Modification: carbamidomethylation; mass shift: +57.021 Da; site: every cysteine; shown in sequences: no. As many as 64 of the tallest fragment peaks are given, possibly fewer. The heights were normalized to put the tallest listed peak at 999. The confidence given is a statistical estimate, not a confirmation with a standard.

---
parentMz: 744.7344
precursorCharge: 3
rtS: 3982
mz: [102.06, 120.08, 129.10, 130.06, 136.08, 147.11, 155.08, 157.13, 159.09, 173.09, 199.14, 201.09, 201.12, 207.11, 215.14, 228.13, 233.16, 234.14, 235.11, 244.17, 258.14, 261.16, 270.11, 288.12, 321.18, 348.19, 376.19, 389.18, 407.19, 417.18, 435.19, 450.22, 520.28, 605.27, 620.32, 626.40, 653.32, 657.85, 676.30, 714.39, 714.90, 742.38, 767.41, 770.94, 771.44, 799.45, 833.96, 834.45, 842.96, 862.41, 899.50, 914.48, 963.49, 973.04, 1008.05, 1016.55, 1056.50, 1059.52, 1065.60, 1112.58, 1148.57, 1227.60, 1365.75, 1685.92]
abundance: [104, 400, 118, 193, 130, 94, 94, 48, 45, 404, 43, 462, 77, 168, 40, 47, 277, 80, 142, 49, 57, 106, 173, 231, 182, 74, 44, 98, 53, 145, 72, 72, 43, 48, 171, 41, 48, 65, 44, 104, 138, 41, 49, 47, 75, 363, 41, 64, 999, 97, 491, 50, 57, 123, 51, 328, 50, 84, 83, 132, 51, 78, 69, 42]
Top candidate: AESFISGIIVRPINDGLESSK (99%)
PTMs: none; Molecular formula: C98H162N26O33; Calculated monoisotopic mass: 2231.1798 Da; Explained intensity: 78%; Cleavages seen: 14 of 20; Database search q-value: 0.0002; Precursor neutral mass: 2231.181 Da; Residues the ladder does not order: A1-E2, V10-R11, P12-D15, G16-L17
Labelled peaks:
102.06  immonium E
120.08  immonium F
129.10  y1-H2O
147.11  y1
173.09  a2
201.09  b2
201.12  IS internal
207.11  SF-CO internal
228.13  IN internal
233.16  FI-CO internal
234.14  y2
235.11  SF internal
258.14  ISG internal
261.16  FI internal
270.11  b3-H2O
288.12  b3
321.18  y3
348.19  SFI internal
407.19  a4
417.18  b4-H2O
435.19  b4
450.22  y4
620.32  y6
657.85  y12 2+
714.39  y13 2+
714.90  y13 2+ iso1
770.94  y14 2+
771.44  y14 2+ iso1
799.45  y15 2+
833.96  y16-H2O 2+
834.45  y16-NH3 2+
842.96  y16 2+
899.50  y17 2+
973.04  y18 2+
1016.55  y19 2+
1059.52  y10

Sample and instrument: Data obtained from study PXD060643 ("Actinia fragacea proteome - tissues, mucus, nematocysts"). Species: Actinia fragacea. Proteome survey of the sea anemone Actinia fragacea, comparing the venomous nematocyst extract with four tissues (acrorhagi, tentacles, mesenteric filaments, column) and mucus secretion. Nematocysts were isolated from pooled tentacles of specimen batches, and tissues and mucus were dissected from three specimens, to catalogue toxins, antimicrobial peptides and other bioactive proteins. Sample conditions: material: nematocysts; extract: SDT buffer protein extract, trypsin digest. Digestion: trypsin. Instrument: Q Exactive HF.